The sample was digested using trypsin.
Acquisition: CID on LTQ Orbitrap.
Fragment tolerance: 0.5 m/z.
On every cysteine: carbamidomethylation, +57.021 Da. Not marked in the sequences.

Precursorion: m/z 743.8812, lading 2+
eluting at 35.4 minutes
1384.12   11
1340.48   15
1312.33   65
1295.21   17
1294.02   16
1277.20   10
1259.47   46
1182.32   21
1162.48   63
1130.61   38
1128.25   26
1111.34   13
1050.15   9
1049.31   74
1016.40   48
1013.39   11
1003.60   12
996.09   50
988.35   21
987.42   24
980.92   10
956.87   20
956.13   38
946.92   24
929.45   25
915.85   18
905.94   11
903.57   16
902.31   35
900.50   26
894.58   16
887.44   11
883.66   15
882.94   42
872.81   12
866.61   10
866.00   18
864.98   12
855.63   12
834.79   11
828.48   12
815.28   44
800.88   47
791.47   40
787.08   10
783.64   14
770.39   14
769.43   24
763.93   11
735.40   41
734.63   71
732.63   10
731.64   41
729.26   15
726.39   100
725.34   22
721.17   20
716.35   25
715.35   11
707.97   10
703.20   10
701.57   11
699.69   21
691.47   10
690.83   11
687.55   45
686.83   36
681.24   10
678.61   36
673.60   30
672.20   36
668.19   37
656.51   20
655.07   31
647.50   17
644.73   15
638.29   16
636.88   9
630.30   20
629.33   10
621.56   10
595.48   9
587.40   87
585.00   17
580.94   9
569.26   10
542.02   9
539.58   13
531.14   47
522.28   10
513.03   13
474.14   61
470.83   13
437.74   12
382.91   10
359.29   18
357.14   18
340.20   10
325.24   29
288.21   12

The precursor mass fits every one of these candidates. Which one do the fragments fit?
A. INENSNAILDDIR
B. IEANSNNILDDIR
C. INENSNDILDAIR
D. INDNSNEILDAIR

Best fit: C
Count of matched b and y ions: 12 for A, 5 for B, 19 for C and 12 for D.

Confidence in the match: confident
What each peak is: 288.21 -> y2, 357.14 -> b3, 359.29 -> y3, 474.14 -> y4, 569.26 -> y5-H2O, 587.40 -> y5, 630.30 -> y11^2+, 672.20 -> b6, 687.55 -> y12^2+, 734.63 -> precursor-H2O^2+, 787.08 -> b7, 815.28 -> y7, 929.45 -> y8, 1013.39 -> b9, 1016.40 -> y9, 1111.34 -> b10-NH3, 1128.25 -> b10, 1130.61 -> y10, 1182.32 -> b11-NH3, 1259.47 -> y11, 1312.33 -> b12